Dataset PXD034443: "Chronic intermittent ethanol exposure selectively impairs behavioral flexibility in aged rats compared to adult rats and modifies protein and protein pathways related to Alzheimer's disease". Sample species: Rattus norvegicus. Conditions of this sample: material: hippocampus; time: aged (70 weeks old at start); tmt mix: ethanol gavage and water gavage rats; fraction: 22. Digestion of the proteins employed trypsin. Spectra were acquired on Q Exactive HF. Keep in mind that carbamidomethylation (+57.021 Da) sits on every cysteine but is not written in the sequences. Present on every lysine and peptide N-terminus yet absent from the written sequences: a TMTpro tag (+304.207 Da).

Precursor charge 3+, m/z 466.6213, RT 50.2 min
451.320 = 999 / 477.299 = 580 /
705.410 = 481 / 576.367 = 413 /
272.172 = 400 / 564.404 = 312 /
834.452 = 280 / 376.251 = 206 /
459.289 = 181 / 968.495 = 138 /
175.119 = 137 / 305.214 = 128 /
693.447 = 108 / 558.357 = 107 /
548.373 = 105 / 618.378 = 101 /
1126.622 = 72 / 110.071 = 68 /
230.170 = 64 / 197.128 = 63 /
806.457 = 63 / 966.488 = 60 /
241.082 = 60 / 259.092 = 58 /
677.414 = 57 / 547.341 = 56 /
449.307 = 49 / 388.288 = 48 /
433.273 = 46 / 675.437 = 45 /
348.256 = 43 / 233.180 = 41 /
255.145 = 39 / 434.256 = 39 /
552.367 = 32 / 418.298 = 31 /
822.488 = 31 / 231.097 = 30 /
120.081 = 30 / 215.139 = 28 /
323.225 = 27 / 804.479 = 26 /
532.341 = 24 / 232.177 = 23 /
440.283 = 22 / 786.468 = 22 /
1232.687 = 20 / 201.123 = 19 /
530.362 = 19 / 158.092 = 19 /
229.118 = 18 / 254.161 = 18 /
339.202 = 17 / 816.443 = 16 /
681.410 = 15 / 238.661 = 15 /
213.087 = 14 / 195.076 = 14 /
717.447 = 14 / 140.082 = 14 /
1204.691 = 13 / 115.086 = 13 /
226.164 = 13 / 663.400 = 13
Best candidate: ATVEELK - confident, 99%
PTMs: only the fixed ones
Monoisotopic mass: 1396.8423 Da
Precursor mass error: -0.1 ppm
Matched intensity: 71%
Backbone bonds with an ion: 6 of 6
Residues whose order the peaks leave open: none
Peak assignments: 201.12 (int(TV)) | 226.16 (y1^2) | 229.12 (int(VE)) | 231.10 (int(EE-CO)) | 241.08 (int(EE-H2O)) | 259.09 (int(EE)) | 305.21 (cleaved tag) | 348.26 (a1) | 376.25 (b1) | 449.31 (a2) | 451.32 (y1) | 459.29 (b2-H2O) | 477.30 (b2) | 548.37 (a3) | 558.36 (b3-H2O) | 564.40 (y2) | 576.37 (b3) | 675.44 (y3-H2O) | 677.41 (a4) | 693.45 (y3) | 705.41 (b4) | 804.48 (y4-H2O) | 806.46 (a5) | 816.44 (b5-H2O) | 822.49 (y4) | 834.45 (b5)